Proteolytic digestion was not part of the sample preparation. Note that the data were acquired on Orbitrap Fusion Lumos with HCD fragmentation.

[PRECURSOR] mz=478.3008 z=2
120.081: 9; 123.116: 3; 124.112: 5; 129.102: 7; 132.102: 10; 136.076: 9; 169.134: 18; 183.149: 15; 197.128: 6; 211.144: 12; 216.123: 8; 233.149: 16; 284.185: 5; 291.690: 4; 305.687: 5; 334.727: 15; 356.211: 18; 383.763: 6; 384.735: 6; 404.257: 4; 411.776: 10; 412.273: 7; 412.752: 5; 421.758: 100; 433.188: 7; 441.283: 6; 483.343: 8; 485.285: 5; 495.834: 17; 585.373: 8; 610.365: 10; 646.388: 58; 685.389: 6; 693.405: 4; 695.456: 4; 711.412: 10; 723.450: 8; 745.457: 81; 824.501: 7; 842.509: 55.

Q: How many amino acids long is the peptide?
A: The peptide is 9 residues long.

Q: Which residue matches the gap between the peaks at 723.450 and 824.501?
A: The step is 101.051; threonine (T) has residue mass 101.048 and matches it.

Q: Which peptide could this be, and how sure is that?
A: LPVGRTVTI (99%)

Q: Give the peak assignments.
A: [(421.758, "y8++"), (745.457, "y7+"), (646.388, "y6+"), (842.509, "y8+"), (169.134, "PV-CO internal"), (233.149, "y2+"), (183.149, "a2+"), (211.144, "b2+"), (132.102, "y1+"), (610.365, "PVGRTV internal"), (723.450, "b7+"), (824.501, "b8+"), (197.128, "PV internal"), (412.752, "b8++"), (695.456, "a7+")]

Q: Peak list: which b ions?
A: b2, b7 and b8.

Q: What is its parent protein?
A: Patatin-like phospholipase domain-containing protein 4 (PNPLA4, P41247), residues 173 to 181.

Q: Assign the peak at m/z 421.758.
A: m/z 421.758: y8++, the last 8 residues (PVGRTVTI), charge 2+.